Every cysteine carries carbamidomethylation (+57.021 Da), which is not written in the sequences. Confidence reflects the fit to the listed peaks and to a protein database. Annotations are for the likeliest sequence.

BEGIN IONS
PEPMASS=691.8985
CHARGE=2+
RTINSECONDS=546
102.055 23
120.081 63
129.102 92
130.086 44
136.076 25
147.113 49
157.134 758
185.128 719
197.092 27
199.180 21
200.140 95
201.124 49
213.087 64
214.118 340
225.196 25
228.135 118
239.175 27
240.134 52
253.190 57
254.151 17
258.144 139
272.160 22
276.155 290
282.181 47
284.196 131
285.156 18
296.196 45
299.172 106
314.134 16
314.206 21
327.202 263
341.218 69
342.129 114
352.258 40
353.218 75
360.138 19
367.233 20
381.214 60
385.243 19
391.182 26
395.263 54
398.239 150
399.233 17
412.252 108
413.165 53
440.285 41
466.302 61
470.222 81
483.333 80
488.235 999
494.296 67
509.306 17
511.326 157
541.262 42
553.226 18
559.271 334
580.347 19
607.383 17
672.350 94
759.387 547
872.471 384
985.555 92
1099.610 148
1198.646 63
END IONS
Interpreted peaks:
147.11,y1 +K
276.16,y2 +E
391.18,y3 +D
488.24,y4 +P
559.27,y5 +A
672.35,y6 +L
759.39,y7 +S
872.47,y8 +I
985.56,y9 +L
185.13,b2 +AI
284.20,b3 +V
398.24,b4 +N
511.33,b5 +L
129.10,y1-H2O
130.09,y1-NH3
258.14,y2-H2O
470.22,y4-H2O
541.26,y5-H2O
381.21,b4-NH3
494.30,b5-NH3
607.38,b6-NH3
157.13,a2
200.14,int(NL-CO)
201.12,int(IS)
213.09,int(PD)
214.12,int(VN)
228.14,int(NL)
254.15,int(SLA-H2O)
272.16,int(SLA)
282.18,int(LAP)
296.20,int(LIS-H2O)
314.21,int(LIS)
327.20,int(IVN)
341.22,int(NLI)
342.13,int(PDE)
385.24,int(ISLA)
413.17,int(APDE)
440.29,int(IVNL)
102.06,imm E
What it could be:
* AIVNLISLAPDEK: confident, 99%
Modified residues: none
Chemical formula: C62H107N15O20
Calculated monoisotopic mass: 1381.7817 Da
Mass error: +0.6 ppm
Backbone bonds with an ion: 11 of 12
Observed mass: 1381.782 Da
Order not fixed by the main ion series: A1-I2

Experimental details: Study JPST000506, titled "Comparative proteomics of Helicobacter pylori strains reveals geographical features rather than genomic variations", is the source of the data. Sample details: organism: Helicobacter pylori. The proteins underwent trypsin digestion.